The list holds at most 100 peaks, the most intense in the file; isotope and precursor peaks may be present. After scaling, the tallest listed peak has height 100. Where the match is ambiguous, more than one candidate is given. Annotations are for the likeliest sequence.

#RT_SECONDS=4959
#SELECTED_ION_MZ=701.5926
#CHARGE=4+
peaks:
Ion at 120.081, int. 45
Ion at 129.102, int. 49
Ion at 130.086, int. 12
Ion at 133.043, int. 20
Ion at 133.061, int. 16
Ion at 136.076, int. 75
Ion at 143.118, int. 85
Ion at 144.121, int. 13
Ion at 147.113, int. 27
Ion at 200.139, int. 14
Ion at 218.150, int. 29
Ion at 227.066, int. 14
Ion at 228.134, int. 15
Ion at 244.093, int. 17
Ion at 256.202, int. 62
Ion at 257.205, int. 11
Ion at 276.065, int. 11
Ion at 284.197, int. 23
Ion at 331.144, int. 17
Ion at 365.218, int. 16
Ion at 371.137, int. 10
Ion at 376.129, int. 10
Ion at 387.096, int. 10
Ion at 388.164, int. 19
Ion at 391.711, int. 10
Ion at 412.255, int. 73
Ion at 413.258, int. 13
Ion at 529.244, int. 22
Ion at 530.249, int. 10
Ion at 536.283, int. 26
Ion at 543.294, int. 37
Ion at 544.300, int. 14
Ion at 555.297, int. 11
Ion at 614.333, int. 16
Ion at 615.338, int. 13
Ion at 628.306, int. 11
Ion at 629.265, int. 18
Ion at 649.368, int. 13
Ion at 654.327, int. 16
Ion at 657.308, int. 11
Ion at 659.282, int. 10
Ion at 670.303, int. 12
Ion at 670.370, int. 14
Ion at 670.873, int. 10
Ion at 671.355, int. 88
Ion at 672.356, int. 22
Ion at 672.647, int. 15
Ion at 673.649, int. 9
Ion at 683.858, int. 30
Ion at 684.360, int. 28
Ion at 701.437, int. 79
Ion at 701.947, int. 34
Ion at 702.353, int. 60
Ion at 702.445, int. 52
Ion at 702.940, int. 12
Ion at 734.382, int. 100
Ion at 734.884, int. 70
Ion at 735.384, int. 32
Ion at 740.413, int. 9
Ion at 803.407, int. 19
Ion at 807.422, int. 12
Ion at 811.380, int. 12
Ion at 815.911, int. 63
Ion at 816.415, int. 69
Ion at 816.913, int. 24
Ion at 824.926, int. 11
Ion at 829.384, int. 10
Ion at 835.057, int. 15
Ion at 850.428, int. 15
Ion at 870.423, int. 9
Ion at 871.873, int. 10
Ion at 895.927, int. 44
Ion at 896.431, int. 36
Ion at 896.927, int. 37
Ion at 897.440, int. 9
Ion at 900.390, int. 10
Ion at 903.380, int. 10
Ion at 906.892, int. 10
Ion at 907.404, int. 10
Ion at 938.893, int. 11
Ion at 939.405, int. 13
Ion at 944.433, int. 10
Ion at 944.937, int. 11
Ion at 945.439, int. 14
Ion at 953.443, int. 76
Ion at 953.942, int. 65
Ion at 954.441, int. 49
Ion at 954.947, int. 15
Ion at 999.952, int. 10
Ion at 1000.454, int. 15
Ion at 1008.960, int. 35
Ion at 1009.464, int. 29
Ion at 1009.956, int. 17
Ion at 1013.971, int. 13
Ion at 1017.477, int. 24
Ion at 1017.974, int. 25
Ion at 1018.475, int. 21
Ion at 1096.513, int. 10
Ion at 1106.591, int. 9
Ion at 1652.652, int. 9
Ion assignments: {"147.113": "y1 +K", "218.150": "y2 +A", "365.218": "y3 +F", "536.283": "y5 +GN", "649.368": "y6 +L", "683.858": "y14^2+", "734.382": "y15^2+ +T", "815.911": "y16^2+ +Y", "895.927": "y17^2+ +C(cam)", "953.443": "y18^2+ +D", "1017.477": "y19^2+ +Q", "284.197": "b2 +(cam)-LL", "412.255": "b3 +Q", "543.294": "b4 +M", "614.333": "b5 +A", "671.355": "b6 +G", "129.102": "y1-18", "130.086": "y1-17", "200.139": "y2-18", "944.433": "y18-18^2+", "1008.960": "y19-17^2+", "654.327": "b6-17", "143.118": "a1", "256.202": "a2", "228.134": "int(VQ)", "244.093": "int(QD)", "276.065": "int(DC(cam))", "331.144": "int(QMA)", "388.164": "int(QMAG)", "120.081": "immonium F", "133.043": "immonium C(cam)", "136.076": "immonium Y", "144.121": "a1 M+1", "257.205": "a2 M+1", "413.258": "b3 M+1", "544.300": "b4 M+1", "615.338": "b5 M+1", "672.356": "b6 M+1", "684.360": "y14^2+ M+1", "734.884": "y15^2+ M+1", "735.384": "y15^2+ M+2", "816.415": "y16^2+ M+1", "816.913": "y16^2+ M+2", "896.431": "y17^2+ M+1", "896.927": "y17^2+ M+2", "944.937": "y18-18^2+ M+1", "945.439": "y18-18^2+ M+2", "953.942": "y18^2+ M+1", "954.441": "y18^2+ M+2", "954.947": "y18^2+ M+3", "1009.464": "y19-17^2+ M+1", "1017.974": "y19^2+ M+1", "1018.475": "y19^2+ M+2"}
Suggested sequence: (cam)-LLQMAGVQDC(cam)YTSARGSTGTLGNFAK, likely

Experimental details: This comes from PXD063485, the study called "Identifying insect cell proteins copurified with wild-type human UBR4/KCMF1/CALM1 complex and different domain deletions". This one is from Trichoplusia ni. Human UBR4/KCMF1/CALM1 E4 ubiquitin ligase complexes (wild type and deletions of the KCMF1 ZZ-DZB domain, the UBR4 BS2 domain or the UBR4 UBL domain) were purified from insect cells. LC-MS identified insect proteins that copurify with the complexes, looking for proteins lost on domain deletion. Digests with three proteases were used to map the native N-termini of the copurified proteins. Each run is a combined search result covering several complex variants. The sample was digested using trypsin. How were the spectra acquired? On Orbitrap Exploris 480, using HCD.